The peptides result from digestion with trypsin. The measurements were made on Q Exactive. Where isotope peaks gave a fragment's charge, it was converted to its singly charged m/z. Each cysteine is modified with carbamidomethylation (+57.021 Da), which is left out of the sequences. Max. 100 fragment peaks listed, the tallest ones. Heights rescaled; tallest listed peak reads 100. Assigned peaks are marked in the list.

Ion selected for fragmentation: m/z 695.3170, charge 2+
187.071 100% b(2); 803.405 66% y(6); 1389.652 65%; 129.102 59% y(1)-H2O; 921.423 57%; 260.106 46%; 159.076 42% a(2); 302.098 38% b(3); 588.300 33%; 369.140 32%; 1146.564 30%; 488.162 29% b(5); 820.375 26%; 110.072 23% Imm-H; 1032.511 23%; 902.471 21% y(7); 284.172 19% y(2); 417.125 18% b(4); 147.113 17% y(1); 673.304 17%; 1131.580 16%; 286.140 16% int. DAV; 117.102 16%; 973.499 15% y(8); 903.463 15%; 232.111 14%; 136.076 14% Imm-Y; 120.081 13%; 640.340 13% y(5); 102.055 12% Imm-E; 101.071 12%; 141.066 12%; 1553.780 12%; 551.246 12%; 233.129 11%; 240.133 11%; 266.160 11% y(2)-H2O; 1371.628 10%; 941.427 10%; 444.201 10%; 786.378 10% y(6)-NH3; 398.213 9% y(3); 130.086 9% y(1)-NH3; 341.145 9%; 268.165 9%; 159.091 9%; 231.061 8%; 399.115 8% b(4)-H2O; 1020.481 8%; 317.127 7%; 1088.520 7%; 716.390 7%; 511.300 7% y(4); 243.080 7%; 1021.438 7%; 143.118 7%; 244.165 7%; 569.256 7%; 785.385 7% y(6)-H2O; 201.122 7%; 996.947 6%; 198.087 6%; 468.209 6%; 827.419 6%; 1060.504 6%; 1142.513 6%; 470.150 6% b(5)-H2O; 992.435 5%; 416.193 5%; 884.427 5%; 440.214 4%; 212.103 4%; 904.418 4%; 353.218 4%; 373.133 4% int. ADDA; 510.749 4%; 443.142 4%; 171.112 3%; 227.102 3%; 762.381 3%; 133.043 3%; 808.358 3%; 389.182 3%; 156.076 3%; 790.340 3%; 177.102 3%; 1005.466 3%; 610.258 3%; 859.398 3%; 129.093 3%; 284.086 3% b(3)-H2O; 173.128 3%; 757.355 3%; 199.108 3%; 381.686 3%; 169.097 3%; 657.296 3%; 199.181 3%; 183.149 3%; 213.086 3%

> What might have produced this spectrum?
DADDAVYELNHK
Match confidence: secure

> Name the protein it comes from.
RRM domain-containing protein (NEMVEDRAFT_v1g85456, A7RL13), residues 51 to 62.

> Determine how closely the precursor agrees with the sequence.
m/z calculated: 695.3177. Resulting error: -1.0 ppm.

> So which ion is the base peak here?
The ion b(2) gives the peak at m/z 187.071; it corresponds to the first 2 residues (DA), charge 1+.

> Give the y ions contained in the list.
y1, y2, y3, y4, y5, y6, y7 and y8.